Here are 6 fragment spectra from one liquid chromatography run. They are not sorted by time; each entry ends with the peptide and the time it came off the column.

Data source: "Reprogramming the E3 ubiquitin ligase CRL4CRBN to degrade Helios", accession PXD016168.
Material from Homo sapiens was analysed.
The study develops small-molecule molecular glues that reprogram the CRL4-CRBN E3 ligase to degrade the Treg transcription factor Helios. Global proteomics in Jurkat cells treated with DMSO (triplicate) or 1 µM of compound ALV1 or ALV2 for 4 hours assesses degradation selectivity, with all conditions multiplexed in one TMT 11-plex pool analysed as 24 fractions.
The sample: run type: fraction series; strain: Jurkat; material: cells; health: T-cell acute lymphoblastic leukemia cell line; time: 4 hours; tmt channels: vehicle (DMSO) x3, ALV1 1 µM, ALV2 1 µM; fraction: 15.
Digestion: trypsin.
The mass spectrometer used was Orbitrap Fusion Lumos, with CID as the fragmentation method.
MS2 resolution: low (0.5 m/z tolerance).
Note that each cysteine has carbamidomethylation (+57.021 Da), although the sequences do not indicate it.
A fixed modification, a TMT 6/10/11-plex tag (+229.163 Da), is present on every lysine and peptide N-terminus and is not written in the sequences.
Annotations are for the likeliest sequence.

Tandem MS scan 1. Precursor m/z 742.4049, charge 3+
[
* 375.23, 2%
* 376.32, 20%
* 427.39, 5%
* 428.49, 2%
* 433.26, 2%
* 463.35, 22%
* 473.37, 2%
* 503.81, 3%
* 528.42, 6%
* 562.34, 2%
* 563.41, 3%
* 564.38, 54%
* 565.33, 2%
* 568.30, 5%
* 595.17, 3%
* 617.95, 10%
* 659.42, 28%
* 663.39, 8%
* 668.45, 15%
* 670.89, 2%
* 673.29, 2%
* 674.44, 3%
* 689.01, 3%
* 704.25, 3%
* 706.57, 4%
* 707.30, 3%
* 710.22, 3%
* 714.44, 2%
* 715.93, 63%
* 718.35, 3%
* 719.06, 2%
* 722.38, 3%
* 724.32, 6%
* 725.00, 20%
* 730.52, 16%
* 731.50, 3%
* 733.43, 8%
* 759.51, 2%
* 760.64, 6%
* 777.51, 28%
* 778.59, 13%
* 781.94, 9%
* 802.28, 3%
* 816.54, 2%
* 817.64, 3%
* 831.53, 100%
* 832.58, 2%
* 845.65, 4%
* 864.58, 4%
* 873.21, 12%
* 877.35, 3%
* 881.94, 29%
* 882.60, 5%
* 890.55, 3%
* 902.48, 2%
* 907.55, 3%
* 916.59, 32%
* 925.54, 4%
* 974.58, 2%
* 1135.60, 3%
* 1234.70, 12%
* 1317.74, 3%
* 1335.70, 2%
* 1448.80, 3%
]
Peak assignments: 376.32 (y1 +K), 463.35 (y2 +S), 564.38 (y3 +T), 663.39 (y4 +V), 777.51 (y5 +N), 890.55 (y6 +I), 877.35 (b5), 1135.60 (b7 +EE), 568.30 (b7^2+), 1234.70 (b8 +V), 617.95 (b8^2+), 1335.70 (b9 +T), 668.45 (b9^2+), 1448.80 (b10 +I), 725.00 (b10^2+), 781.94 (b11^2+ +N), 831.53 (b12^2+ +V), 881.94 (b13^2+ +T), 759.51 (y5-H2O), 974.58 (y7-NH3), 659.42 (b9-H2O^2+), 715.93 (b10-H2O^2+), 873.21 (b13-H2O^2+), 916.59 (b14-H2O^2+), 730.52 (b4-H2O or y11-H2O^2+), 565.33 (y3 M+1), 778.59 (y5 M+1)
Leading candidate: FLEEEEEVTINVTSK 99%
Elution time: 170.1 minutes

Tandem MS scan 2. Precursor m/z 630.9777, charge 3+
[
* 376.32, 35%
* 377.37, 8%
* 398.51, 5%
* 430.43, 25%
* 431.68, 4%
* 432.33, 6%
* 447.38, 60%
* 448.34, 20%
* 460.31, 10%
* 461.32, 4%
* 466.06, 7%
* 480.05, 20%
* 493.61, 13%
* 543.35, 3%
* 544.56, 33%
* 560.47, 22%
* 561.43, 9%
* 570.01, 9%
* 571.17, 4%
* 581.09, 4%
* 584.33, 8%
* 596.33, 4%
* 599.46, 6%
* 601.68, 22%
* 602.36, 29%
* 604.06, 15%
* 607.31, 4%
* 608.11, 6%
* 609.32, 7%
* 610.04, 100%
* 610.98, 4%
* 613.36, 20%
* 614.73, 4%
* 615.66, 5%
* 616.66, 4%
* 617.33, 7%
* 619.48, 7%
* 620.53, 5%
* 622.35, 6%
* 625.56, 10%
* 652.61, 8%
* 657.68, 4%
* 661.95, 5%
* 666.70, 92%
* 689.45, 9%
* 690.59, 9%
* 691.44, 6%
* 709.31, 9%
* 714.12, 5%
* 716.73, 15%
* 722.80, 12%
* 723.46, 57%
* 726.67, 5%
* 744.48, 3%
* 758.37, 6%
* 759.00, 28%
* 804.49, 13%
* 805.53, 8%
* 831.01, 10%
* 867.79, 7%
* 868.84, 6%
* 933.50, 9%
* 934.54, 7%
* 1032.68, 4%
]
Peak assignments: 376.32 (y1 +K), 447.38 (y2 +A), 560.47 (y3 +L), 689.45 (y4 +E), 804.49 (y5 +D), 933.50 (y6 +E), 1032.68 (y7 +V), 716.73 (y10^2+ +M[Oxidation]HD), 460.31 (b2 +DD), 607.31 (b3 +M[Oxidation]), 744.48 (b4 +H), 480.05 (b6^2+ +DV), 544.56 (b7^2+ +E), 601.68 (b8^2+ +D), 666.70 (b9^2+ +E), 722.80 (b10^2+ +L), 758.37 (b11^2+ +A), 432.33 (a2), 430.43 (b5^2+ or y2-NH3), 377.37 (y1 M+1), 448.34 (y2 M+1), 461.32 (b2 M+1), 561.43 (y3 M+1), 805.53 (y5 M+1)
Leading candidate: DDM[Oxidation]HDVEDELAK 99%
Elution time: 40.5 minutes

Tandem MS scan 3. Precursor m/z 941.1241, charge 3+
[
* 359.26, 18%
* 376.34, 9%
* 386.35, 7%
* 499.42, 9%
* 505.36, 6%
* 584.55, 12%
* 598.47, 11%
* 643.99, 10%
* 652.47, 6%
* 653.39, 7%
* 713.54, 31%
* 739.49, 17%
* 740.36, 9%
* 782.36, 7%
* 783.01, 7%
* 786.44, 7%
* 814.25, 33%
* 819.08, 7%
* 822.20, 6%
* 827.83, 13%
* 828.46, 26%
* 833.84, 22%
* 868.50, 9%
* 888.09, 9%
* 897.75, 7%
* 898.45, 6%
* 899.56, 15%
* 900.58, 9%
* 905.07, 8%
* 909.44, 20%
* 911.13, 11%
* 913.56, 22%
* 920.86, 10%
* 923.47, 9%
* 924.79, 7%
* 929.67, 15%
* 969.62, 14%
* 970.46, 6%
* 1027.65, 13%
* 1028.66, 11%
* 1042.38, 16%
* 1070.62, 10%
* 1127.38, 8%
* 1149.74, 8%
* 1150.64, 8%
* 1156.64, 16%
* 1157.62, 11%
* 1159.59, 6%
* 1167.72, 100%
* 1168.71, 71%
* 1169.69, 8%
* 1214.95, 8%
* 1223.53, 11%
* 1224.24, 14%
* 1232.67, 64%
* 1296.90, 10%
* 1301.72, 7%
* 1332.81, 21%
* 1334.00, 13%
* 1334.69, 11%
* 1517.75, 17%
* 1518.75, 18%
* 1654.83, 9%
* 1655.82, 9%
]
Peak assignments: 376.34 (y1 +K), 505.36 (y2 +E), 652.47 (y3 +F), 739.49 (y4 +S), 868.50 (y5 +E), 969.62 (y6 +T), 1070.62 (y7 +T), 1167.72 (y8 +P), 584.55 (y8^2+), 833.84 (y13^2+), 1127.38 (y18^2+), 359.26 (b1 +E), 786.44 (b5), 899.56 (b6 +L), 1027.65 (b7 +Q), 1156.64 (b8 +E), 1517.75 (b12), 1654.83 (b13 +H), 827.83 (b13^2+), 1042.38 (b17^2+), 1149.74 (y8-H2O), 819.08 (b13-H2O^2+), 598.47 (a4), 740.36 (y4 M+1), 900.58 (b6 M+1), 970.46 (y6 M+1), 1028.66 (b7 M+1), 1157.62 (b8 M+1), 1168.71 (y8 M+1), 1518.75 (b12 M+1), 1655.82 (b13 M+1)
Leading candidate: EPLGCLQEGSGCHPTTESFEK 99%
Elution time: 89.7 minutes

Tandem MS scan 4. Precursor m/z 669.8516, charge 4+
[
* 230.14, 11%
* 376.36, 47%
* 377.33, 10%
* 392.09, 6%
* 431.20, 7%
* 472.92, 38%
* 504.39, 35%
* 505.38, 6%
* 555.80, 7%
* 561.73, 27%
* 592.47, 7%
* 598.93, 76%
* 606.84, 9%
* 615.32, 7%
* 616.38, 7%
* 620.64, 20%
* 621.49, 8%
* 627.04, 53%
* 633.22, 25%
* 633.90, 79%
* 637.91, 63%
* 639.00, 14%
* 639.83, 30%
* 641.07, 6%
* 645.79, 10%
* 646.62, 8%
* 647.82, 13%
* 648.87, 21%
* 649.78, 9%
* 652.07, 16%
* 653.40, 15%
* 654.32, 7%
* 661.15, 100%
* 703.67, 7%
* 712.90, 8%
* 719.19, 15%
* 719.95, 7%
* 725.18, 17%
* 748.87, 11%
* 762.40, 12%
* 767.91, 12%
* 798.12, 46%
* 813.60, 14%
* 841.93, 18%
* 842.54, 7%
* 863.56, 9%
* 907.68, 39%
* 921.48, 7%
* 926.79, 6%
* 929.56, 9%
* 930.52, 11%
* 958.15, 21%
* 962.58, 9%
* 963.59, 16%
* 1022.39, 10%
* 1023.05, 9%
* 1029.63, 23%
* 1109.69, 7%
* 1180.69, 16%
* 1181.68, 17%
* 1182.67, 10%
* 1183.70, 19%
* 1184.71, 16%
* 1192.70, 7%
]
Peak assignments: 376.36 (y1 +K), 504.39 (y2 +Q), 633.22 (y3 +E), 762.40 (y4 +E), 863.56 (y5 +T), 1180.69 (y8 +EGM), 712.90 (y10^2+ +PM[Oxidation]), 472.92 (b4^2+), 627.04 (b7^2+ +PPN), 748.87 (b9^2+ +PM[Oxidation]), 813.60 (b10^2+ +E), 841.93 (b11^2+ +G), 907.68 (b12^2+ +M), 958.15 (b13^2+ +T), 1022.39 (b14^2+ +E), 615.32 (y3-H2O), 377.33 (y1 M+1), 505.38 (y2 M+1)
Leading candidate: VEEKPPNPM[Oxidation]EGMTEEQK 98%
Elution time: 54.3 minutes

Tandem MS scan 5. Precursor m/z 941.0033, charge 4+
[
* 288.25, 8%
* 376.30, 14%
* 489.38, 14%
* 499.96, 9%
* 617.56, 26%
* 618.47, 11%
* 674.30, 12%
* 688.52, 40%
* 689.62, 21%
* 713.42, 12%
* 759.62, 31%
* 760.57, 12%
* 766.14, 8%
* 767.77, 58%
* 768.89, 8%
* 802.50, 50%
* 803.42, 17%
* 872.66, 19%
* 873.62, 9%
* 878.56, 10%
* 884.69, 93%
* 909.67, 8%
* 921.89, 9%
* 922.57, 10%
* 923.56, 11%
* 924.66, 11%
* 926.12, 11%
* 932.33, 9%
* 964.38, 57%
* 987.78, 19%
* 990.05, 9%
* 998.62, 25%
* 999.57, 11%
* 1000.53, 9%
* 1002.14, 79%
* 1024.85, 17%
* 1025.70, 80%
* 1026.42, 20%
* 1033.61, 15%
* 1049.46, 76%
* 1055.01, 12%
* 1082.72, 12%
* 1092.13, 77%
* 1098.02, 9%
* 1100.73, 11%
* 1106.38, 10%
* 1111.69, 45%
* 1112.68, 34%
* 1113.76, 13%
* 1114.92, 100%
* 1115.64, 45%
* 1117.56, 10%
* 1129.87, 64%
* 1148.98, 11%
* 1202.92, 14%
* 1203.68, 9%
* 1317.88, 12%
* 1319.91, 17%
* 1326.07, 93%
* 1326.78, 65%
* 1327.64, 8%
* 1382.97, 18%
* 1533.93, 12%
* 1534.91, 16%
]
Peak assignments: 376.30 (y1 +K), 489.38 (y2 +L), 617.56 (y3 +Q), 688.52 (y4 +A), 759.62 (y5 +A), 872.66 (y6 +L), 987.78 (y7 +D), 1533.93 (y13), 767.77 (y13^2+), 990.05 (y15^2+ +SK), 1098.02 (y17^2+ +ES), 766.14 (y18^3+ +T), 1326.07 (y21^2+ +PEE), 674.30 (b4), 802.50 (b5 +Q), 998.62 (b7 +PV), 1111.69 (b8 +L), 1114.92 (b16^2+), 618.47 (y3 M+1), 689.62 (y4 M+1), 760.57 (y5 M+1), 803.42 (b5 M+1), 873.62 (y6 M+1), 999.57 (b7 M+1), 1112.68 (b8 M+1)
Leading candidate: EGEEQPVLPEETESSKPGPSAHDLAAQLK 99%
Elution time: 109.5 minutes

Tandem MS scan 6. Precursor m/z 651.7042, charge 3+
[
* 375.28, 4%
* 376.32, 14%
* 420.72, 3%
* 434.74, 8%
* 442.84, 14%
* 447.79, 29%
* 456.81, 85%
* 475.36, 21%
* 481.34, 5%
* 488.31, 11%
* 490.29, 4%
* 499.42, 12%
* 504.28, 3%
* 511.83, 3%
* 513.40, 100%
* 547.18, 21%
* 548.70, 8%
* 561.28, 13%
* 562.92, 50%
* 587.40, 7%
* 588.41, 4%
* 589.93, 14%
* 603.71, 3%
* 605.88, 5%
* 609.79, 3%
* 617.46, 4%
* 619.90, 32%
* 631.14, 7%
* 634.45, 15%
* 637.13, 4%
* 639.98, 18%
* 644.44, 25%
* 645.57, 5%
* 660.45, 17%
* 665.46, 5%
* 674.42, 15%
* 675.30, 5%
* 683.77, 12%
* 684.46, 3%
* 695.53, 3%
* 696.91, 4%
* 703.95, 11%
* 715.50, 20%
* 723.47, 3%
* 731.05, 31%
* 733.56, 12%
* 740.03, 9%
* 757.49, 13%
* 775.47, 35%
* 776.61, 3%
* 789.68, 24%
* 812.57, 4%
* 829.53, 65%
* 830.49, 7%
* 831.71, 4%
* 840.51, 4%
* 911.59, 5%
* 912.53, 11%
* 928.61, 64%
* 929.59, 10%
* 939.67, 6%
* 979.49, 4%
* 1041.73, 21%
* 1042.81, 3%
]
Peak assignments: 375.28 (y3 +TVR), 488.31 (y4 +L), 587.40 (y5 +V), 644.44 (y6 +G), 715.50 (y7 +A), 829.53 (y8 +N), 928.61 (y9 +V), 1041.73 (y10 +L), 589.93 (y11^2+ +H), 696.91 (y13^2+ +IT), 561.28 (b3 +DSE), 674.42 (b4 +I), 775.47 (b5 +T), 912.53 (b6 +H), 456.81 (b6^2+), 513.40 (b7^2+ +L), 562.92 (b8^2+ +V), 619.90 (b9^2+ +N), 683.77 (b11^2+ +AG), 733.56 (b12^2+ +V), 840.51 (b14^2+ +LT), 911.59 (y9-NH3), 757.49 (b5-H2O), 645.57 (y6 M+1), 675.30 (b4 M+1), 776.61 (b5 M+1), 830.49 (y8 M+1), 929.59 (y9 M+1), 1042.81 (y10 M+1)
Leading candidate: DSEITHLVNAGVLTVR 99%
Elution time: 134.6 minutes